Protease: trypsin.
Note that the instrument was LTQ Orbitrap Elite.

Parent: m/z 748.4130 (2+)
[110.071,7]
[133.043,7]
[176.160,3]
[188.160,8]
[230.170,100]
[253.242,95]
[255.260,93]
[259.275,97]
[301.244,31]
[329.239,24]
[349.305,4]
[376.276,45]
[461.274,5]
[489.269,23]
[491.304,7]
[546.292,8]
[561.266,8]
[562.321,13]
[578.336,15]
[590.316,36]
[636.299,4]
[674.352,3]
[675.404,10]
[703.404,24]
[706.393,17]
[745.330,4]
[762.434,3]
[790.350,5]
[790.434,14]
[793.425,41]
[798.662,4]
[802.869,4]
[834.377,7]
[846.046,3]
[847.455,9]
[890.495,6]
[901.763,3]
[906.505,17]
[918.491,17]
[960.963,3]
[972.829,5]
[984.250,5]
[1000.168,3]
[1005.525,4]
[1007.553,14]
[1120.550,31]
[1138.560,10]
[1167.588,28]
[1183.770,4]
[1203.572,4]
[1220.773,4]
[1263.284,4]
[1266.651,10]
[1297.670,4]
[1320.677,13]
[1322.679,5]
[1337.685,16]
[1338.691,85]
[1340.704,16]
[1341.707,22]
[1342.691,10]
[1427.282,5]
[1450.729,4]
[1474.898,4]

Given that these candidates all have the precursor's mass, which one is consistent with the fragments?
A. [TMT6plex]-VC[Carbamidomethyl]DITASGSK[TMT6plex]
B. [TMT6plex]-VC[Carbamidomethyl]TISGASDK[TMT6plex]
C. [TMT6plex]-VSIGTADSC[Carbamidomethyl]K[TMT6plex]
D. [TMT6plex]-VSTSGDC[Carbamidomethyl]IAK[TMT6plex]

Candidate B.

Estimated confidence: 0.99
What each peak is:
ion	m/z
immonium C(cam)	133.043
whole tag	230.170
a1	301.244
b1	329.239
y1	376.276
a2	461.274
b2	489.269
y2	491.304
a3	562.321
y3	578.336
b3	590.316
a4	675.404
b4	703.404
y5	706.393
a5	762.434
b5	790.434
y6	793.425
b6	847.455
a7	890.495
y7	906.505
b7	918.491
b8	1005.525
y8	1007.553
b9	1120.550
y9	1167.588